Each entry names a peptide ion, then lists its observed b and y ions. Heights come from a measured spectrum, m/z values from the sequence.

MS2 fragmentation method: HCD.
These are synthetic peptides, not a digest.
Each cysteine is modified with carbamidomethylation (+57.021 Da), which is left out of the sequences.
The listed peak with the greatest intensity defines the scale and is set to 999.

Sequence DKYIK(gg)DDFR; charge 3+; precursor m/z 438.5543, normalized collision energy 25
    175.119 = 60 = y1
    244.129 = 230 = b2
    276.624 = 10 = y4^2
    322.187 = 859 = y2
    381.711 = 100 = b5^2
    397.693 = 769 = y5^2
    407.193 = 320 = b3
    437.214 = 330 = y3
    439.224 = 90 = b6^2
    454.235 = 130 = y6^2
    496.738 = 30 = b7^2
    520.277 = 480 = b4
    535.767 = 180 = y7^2
    552.241 = 999 = y4
    599.814 = 50 = y8^2
    794.379 = 100 = y5

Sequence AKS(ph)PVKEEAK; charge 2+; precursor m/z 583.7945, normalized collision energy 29
    147.113 = 230 = y1
    200.139 = 869 = b2
    218.150 = 430 = y2
    347.193 = 100 = y3
    367.138 = 120 = b3
    400.729 = 50 = y7^2
    476.235 = 120 = y4
    484.228 = 140 = y8^2
    510.742 = 30 = b9^2
    548.276 = 110 = y9^2
    604.330 = 150 = y5
    691.354 = 40 = b6
    703.398 = 40 = y6
    800.451 = 999 = y7
    949.439 = 240 = b8
    967.450 = 200 = y8
    1020.476 = 150 = b9

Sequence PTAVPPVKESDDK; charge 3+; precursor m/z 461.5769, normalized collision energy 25
    147.113 = 90 = y1
    199.108 = 140 = b2
    262.140 = 470 = y2
    270.145 = 120 = b3
    361.172 = 50 = y6^2
    369.213 = 220 = b4
    459.232 = 30 = y8^2
    460.266 = 10 = b9^2
    464.199 = 40 = y4
    466.266 = 120 = b5
    507.759 = 999 = y9^2
    557.293 = 80 = y10^2
    561.295 = 210 = b11^2
    563.319 = 10 = b6
    592.812 = 200 = y11^2
    593.241 = 110 = y5
    618.809 = 30 = b12^2
    643.335 = 430 = y12^2
    662.387 = 60 = b7
    721.336 = 120 = y6
    820.405 = 30 = y7
    917.457 = 70 = y8
    1014.510 = 160 = y9

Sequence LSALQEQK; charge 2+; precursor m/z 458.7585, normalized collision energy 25
    147.113 = 70 = y1
    201.123 = 420 = b2
    272.160 = 120 = b3
    275.171 = 60 = y2
    323.182 = 30 = y5^2
    358.701 = 50 = y6^2
    385.245 = 30 = b4
    402.217 = 50 = y7^2
    404.214 = 120 = y3
    513.303 = 20 = b5
    532.273 = 280 = y4
    642.346 = 20 = b6
    645.357 = 350 = y5
    716.394 = 999 = y6
    770.404 = 10 = b7
    803.426 = 889 = y7